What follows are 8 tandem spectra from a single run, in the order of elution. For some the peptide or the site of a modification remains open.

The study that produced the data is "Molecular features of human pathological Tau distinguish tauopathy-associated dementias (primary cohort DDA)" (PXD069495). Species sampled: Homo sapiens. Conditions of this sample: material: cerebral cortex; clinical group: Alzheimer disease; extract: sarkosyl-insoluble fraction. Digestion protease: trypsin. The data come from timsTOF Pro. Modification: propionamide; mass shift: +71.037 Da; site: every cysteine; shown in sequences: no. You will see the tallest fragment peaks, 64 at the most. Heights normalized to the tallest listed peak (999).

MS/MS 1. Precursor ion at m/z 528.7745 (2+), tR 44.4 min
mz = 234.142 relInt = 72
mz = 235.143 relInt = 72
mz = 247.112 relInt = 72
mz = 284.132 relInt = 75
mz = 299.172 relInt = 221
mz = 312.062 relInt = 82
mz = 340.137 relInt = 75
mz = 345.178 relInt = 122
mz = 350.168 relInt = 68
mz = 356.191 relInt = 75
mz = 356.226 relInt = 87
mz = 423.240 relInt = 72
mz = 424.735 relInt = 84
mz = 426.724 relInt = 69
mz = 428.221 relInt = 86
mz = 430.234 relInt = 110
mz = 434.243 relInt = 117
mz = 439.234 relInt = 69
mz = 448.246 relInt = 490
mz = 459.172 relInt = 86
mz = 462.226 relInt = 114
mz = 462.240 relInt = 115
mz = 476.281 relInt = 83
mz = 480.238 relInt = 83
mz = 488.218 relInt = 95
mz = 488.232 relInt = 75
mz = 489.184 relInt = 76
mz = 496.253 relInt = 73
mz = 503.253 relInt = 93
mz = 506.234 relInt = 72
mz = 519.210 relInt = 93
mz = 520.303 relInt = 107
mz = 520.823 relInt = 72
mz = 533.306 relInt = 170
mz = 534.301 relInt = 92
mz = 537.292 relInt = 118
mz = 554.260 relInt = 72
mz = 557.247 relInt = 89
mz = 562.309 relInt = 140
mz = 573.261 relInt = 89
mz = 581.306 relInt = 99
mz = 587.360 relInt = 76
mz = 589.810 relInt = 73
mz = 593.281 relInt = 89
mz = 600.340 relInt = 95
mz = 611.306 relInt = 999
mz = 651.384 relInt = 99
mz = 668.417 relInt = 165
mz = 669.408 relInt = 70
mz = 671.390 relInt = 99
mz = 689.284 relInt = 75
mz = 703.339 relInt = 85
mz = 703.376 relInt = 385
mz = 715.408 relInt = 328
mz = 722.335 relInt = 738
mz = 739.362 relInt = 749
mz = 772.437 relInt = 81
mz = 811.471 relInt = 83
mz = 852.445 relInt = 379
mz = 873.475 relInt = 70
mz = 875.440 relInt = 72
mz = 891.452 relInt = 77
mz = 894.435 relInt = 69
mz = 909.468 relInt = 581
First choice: FGLQYVDSK [confident, 99%]
Peaks accounted for: 234.142 -> y2+ +SK; 448.246 -> y4+ +VD; 611.306 -> y5+ +Y; 739.362 -> y6+ +Q; 852.445 -> y7+ +L; 426.724 -> y7++; 909.468 -> y8+ +G; 430.234 -> y4-H2O+; 722.335 -> y6-NH3+; 891.452 -> y8-H2O+; 428.221 -> b4-H2O+; 299.172 -> int(GLQ)

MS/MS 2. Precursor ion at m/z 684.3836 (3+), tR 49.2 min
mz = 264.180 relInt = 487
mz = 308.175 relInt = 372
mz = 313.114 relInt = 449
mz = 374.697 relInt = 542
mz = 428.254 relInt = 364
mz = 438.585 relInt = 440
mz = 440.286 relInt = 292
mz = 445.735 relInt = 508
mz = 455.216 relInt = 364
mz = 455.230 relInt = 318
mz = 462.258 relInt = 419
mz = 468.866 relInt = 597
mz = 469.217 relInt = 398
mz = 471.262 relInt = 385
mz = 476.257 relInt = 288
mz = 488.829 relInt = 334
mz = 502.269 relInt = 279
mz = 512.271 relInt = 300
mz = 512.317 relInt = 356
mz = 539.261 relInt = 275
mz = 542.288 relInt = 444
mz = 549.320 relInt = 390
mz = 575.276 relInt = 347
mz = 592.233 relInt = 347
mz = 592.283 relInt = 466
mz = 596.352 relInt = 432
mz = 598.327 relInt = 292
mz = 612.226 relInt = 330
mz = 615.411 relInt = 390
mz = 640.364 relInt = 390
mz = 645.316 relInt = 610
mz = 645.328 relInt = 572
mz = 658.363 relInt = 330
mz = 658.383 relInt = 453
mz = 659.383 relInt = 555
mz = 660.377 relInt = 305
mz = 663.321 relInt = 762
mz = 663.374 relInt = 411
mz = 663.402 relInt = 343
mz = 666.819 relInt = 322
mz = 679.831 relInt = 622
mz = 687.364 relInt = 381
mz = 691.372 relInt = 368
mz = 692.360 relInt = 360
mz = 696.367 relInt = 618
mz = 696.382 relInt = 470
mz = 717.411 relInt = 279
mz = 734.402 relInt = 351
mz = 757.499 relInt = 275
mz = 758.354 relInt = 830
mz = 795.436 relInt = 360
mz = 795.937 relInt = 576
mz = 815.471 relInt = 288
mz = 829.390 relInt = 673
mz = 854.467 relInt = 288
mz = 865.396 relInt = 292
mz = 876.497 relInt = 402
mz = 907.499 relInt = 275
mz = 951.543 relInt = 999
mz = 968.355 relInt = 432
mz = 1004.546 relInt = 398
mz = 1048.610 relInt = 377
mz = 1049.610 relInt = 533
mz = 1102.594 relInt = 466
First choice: HQ(deam)PGGGKVQIVYKPVDLSK [possible, 40%]
Peaks accounted for: 462.258 -> y4+; 658.383 -> y6+ +PV; 1048.610 -> y9+ +VYK; 663.321 -> b7+; 445.735 -> b9++ +VQ; 502.269 -> b10++ +I; 1102.594 -> b11+ +V; 795.436 -> b15++; 640.364 -> y6-H2O+; 645.316 -> b7-H2O+; 795.937 -> b15++ isotope

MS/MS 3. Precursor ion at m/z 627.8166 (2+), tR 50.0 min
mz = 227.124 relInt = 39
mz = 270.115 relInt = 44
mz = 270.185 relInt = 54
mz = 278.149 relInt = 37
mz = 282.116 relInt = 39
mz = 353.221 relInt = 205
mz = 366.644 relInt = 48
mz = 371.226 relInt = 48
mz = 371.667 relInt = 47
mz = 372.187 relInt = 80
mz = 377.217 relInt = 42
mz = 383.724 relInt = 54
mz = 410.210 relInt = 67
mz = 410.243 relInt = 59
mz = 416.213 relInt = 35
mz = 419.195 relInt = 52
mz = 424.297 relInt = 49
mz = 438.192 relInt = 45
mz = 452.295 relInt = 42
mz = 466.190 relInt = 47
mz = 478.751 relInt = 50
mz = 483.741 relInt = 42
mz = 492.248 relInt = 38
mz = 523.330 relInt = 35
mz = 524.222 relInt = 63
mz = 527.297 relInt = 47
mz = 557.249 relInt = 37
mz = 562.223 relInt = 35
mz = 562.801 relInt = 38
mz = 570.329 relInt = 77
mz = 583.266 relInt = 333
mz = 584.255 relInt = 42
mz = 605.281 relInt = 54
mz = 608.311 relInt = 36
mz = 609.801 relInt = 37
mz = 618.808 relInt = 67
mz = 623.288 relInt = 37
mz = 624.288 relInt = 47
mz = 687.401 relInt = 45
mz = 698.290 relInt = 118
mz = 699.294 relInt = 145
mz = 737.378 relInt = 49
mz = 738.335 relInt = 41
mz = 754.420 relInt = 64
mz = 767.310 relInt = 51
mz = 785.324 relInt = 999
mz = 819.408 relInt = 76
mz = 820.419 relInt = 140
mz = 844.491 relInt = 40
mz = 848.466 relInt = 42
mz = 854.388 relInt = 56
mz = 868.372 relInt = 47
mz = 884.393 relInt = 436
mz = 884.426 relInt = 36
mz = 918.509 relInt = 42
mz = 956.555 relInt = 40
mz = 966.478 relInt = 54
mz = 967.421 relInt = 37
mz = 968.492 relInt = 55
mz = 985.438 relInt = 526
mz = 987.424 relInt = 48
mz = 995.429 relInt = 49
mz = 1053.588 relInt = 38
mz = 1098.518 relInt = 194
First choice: GVLTVSDSCFR [confident, 99%]
Peaks accounted for: 583.266 -> y4+; 698.290 -> y5+ +D; 785.324 -> y6+ +S; 884.393 -> y7+ +V; 985.438 -> y8+ +T; 1098.518 -> y9+ +L; 270.185 -> b3+ +GVL; 371.226 -> b4+ +T; 767.310 -> y6-H2O+; 967.421 -> y8-H2O+; 353.221 -> b4-H2O+; 618.808 -> parent-H2O++

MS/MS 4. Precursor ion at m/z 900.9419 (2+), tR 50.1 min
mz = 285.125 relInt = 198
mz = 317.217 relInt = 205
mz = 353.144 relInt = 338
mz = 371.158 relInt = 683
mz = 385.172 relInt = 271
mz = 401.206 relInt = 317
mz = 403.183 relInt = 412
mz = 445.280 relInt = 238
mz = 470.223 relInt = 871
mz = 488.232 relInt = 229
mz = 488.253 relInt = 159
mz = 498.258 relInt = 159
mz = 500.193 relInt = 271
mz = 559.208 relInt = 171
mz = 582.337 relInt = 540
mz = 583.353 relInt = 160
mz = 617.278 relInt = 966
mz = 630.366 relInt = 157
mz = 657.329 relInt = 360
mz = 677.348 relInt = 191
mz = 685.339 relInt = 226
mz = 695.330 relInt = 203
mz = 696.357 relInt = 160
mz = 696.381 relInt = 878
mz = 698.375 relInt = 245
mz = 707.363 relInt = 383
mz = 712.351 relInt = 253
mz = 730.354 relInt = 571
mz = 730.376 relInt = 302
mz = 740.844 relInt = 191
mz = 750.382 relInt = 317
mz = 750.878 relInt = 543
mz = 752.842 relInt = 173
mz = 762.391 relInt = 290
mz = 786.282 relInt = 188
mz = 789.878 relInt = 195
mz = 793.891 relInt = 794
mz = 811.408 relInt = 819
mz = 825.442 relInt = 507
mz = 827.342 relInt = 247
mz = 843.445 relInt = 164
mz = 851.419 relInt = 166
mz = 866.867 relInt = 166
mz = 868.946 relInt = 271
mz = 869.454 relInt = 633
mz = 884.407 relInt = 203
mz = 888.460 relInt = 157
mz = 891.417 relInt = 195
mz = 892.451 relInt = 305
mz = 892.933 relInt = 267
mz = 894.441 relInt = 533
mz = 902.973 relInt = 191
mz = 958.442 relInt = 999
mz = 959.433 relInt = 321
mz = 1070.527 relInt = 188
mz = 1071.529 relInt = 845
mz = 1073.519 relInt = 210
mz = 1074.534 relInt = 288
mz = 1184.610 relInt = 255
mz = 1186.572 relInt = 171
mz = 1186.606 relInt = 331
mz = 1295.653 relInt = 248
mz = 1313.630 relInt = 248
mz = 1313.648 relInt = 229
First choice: DVSSVELLM(ox)N(deam)NHQGIK [probable, 90%] or DVSSVELLM(ox)NN(deam)HQGIK [unlikely, 10%]
The fragments leave the site open.
Peaks accounted for (top candidate): 317.217 -> y3+ +GIK; 445.280 -> y4+ +Q; 582.337 -> y5+ +H; 696.381 -> y6+ +N; 811.408 -> y7+ +N(deam); 958.442 -> y8+ +M(ox); 1071.529 -> y9+ +L; 1184.610 -> y10+ +L; 1313.648 -> y11+ +E; 657.329 -> y11++; 750.382 -> y13++ +SV; 793.891 -> y14++ +S; 488.232 -> b5+; 617.278 -> b6+ +E; 730.354 -> b7+ +L; 843.445 -> b8+ +L; 894.441 -> y8-CH4SO+; 1295.653 -> y11-H2O+; 371.158 -> b4-H2O+; 470.223 -> b5-H2O+; 712.351 -> b7-H2O+; 825.442 -> b8-H2O+; 868.946 -> parent-CH4SO++; 403.183 -> int(SSVE); 750.878 -> y13++ isotope

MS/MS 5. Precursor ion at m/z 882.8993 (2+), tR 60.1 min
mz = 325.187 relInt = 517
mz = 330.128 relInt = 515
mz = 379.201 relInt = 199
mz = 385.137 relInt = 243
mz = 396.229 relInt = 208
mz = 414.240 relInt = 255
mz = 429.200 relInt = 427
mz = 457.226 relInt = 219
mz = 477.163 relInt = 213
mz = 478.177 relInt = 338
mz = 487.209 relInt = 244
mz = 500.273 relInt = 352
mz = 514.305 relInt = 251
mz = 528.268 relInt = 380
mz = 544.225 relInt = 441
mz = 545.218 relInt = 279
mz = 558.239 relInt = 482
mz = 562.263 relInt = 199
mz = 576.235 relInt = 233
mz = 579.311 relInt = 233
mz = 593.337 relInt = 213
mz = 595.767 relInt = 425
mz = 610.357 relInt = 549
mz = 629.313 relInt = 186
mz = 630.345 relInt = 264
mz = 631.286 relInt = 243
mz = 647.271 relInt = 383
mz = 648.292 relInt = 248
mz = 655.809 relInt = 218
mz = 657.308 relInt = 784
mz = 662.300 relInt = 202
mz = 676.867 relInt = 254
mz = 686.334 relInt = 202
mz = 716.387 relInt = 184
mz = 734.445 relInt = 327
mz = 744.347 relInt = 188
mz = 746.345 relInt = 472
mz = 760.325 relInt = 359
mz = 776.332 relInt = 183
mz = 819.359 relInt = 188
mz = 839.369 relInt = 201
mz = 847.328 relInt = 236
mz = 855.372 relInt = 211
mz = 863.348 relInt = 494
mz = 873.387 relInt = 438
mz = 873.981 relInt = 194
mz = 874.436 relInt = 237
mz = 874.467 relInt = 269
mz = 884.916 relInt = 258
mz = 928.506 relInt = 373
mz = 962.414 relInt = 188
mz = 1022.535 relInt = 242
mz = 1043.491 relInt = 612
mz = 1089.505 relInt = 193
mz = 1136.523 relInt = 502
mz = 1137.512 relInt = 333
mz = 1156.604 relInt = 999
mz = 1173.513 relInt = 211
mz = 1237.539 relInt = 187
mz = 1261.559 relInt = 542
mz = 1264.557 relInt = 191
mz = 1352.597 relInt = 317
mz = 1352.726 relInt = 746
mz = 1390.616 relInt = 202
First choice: VAEDLESEGLM(ox)AEEVQ [probable, 90%]
Peaks accounted for: 1237.539 -> y11+; 528.268 -> b5+; 657.308 -> b6+ +E; 744.347 -> b7+ +S; 873.387 -> b8+ +E; 1043.491 -> b10+ +GL; 1261.559 -> b12+ +M(ox)A; 1390.616 -> b13+ +E; 487.209 -> y4-NH3+; 558.239 -> y5-NH3+; 855.372 -> b8-H2O+; 500.273 -> a5+; 629.313 -> a6+; 330.128 -> int(AEE); 429.200 -> int(AEDL)

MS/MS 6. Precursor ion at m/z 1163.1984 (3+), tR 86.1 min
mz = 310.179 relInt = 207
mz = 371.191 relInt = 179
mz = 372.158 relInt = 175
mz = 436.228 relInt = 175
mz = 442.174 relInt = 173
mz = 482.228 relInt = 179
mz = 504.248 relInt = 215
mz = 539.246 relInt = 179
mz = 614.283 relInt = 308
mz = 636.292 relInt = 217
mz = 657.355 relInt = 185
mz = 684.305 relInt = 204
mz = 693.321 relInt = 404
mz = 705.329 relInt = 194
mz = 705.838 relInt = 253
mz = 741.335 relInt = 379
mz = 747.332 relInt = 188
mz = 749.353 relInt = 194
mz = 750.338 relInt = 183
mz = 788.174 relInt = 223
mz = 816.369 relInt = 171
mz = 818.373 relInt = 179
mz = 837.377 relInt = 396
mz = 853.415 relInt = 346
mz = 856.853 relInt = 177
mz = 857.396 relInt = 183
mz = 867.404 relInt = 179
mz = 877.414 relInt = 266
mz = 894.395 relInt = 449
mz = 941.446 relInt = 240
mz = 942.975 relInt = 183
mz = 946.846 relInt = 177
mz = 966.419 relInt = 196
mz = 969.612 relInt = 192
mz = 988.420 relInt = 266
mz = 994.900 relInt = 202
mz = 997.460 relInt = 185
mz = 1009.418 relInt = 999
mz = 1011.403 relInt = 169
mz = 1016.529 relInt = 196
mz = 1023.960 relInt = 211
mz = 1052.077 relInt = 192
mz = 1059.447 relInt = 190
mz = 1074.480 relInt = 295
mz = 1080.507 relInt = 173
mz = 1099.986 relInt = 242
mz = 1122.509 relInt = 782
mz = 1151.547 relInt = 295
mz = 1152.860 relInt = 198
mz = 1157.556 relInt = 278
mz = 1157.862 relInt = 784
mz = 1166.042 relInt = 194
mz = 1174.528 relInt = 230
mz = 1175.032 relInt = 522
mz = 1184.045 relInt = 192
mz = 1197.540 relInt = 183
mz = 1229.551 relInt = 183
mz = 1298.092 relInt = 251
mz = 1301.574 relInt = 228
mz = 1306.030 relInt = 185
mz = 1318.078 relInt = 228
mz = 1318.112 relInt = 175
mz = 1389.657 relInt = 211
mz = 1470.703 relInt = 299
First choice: LAYSSAM(ox)LSSAESSLDFSQSSSLLN(deam)GGSGPGGDYK [probable, 90%]
Peaks accounted for: 310.179 -> y2+ +YK; 482.228 -> y4+ +GD; 539.246 -> y5+ +G; 636.292 -> y6+ +P; 693.321 -> y7+ +G; 837.377 -> y9+ +GS; 894.395 -> y10+ +G; 1009.418 -> y11+ +N(deam); 1122.509 -> y12+ +L; 705.329 -> y15++ +SSL; 1318.078 -> y27++; 853.415 -> b8+; 504.248 -> b5-H2O+; 1080.507 -> b11-H2O+

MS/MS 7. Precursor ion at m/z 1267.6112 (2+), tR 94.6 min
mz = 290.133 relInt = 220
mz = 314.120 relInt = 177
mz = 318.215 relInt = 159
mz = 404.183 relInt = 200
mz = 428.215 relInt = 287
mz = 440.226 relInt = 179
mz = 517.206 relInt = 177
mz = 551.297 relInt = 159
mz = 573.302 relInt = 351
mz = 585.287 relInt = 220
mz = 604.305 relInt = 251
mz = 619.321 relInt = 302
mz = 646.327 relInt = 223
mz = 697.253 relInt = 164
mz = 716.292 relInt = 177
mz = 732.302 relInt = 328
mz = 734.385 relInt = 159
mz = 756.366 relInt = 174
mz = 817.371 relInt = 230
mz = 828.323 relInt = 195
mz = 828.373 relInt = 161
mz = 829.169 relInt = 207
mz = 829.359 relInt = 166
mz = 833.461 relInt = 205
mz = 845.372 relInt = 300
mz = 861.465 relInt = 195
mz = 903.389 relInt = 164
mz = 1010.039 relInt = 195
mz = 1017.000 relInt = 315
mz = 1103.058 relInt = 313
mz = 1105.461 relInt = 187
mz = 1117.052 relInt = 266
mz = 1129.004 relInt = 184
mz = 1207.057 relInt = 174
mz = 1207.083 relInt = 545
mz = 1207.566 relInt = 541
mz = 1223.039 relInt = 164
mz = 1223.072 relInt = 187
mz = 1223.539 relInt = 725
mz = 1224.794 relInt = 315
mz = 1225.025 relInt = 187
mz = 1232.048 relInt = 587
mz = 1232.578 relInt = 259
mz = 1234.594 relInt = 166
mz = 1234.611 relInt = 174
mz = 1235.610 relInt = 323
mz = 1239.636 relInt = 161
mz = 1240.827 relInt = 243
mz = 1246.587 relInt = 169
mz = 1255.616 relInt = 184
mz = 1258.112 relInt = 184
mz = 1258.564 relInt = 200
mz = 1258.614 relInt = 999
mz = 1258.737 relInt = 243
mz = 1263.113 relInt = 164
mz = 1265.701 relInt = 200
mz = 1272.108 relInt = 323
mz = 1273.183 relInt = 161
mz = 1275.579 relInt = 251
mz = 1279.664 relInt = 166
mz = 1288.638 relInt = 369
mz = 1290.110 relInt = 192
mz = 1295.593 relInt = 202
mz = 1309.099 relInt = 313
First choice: unidentified

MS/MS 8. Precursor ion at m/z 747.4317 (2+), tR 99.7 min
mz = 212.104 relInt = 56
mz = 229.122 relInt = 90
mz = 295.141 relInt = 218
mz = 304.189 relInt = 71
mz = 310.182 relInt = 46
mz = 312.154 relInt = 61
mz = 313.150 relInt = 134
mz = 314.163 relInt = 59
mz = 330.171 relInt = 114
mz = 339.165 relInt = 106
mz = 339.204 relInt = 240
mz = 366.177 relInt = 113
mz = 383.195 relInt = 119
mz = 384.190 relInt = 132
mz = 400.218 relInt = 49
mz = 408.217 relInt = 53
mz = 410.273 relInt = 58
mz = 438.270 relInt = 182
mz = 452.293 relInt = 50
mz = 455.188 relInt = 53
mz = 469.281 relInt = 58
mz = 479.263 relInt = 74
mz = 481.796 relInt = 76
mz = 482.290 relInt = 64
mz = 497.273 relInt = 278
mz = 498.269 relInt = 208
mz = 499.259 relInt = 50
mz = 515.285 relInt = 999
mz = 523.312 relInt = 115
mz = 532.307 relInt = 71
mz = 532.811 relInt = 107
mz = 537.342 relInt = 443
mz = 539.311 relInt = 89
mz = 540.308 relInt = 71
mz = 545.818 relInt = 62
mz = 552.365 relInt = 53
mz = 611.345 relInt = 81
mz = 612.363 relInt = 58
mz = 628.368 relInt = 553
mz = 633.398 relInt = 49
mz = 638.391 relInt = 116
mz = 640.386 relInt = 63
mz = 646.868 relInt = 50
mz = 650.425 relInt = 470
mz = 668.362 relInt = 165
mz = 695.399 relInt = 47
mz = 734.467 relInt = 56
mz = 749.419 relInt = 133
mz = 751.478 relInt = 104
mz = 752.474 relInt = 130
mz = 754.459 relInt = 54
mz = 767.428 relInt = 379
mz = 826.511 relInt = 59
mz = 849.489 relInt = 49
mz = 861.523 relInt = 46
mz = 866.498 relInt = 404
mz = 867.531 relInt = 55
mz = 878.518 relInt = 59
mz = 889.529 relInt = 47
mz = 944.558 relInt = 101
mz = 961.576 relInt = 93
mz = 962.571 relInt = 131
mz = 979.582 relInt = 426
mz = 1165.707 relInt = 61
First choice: DITPLQVVLPNTAL [confident, 99%]
Peaks accounted for: 304.189 -> y3+ +TAL; 515.285 -> y5+ +PN; 628.368 -> y6+ +L; 826.511 -> y8+ +VV; 229.122 -> b2+ +DI; 330.171 -> b3+ +T; 540.308 -> b5+ +PL; 668.362 -> b6+ +Q; 767.428 -> b7+ +V; 866.498 -> b8+ +V; 979.582 -> b9+ +L; 400.218 -> y4-H2O+; 497.273 -> y5-H2O+; 611.345 -> y6-NH3+; 312.154 -> b3-H2O+; 749.419 -> b7-H2O+; 849.489 -> b8-NH3+; 961.576 -> b9-H2O+; 962.571 -> b9-NH3+; 212.104 -> int(PN); 295.141 -> int(PNT-H2O); 313.150 -> int(PNT); 339.204 -> int(PLQ); 384.190 -> int(PNTA); 438.270 -> int(PLQV); 537.342 -> int(PLQVV); 650.425 -> int(PLQVVL)